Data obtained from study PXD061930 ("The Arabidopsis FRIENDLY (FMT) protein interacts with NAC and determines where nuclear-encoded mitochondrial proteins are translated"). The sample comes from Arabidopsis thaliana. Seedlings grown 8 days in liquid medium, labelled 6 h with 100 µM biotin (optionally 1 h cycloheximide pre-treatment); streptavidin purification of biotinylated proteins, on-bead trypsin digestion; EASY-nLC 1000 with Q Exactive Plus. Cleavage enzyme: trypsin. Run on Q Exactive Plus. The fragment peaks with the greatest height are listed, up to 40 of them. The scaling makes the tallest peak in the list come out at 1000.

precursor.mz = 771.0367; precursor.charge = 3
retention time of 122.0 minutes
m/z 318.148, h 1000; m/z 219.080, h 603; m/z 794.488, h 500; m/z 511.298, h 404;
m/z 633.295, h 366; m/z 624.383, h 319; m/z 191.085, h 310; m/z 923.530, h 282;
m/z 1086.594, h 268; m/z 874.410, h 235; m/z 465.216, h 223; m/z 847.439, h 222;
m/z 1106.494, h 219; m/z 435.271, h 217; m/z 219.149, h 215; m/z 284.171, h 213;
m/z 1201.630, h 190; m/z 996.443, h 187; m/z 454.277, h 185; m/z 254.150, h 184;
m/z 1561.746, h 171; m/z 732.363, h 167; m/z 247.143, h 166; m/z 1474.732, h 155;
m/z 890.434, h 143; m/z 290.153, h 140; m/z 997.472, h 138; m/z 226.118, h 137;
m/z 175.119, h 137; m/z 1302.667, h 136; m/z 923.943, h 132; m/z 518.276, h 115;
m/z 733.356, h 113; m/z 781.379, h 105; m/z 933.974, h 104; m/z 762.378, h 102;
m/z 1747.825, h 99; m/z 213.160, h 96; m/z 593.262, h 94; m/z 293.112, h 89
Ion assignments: y2 +HK (284.17); y4 +GL (454.28); y5 +G (511.30); y6 +L (624.38); y8 +GL (794.49); y9 +E (923.53); y10 +Y (1086.59); y11 +D (1201.63); y12 +T (1302.67); y15 +SGD (1561.75); y15 2+ (781.38); y17 +GE (1747.83); y17 2+ (874.41); y18 2+ +V (923.94); y19 2+ +F (997.47); b2 +M(+15.99)A (219.08); b3 +V (318.15); b4 +F (465.22); b3-CH4SO (254.15); a2 (191.09); a3 (290.15); internal VF-CO (219.15); internal VF (247.14); internal YE (293.11)
Matches: {"M(+15.99)AVFVGESGDTDYEGLLGGLHK": "almost certain, 99%"}
Calculated monoisotopic mass: 2310.0838 Da | Error: +1.9 ppm | Intensity explained: 71% | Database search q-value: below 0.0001 | Measured neutral mass: 2310.088 Da | Order taken from the database: M1-A2, G6-E7, S8-D10, G15-L16, G19-L20, H21-K22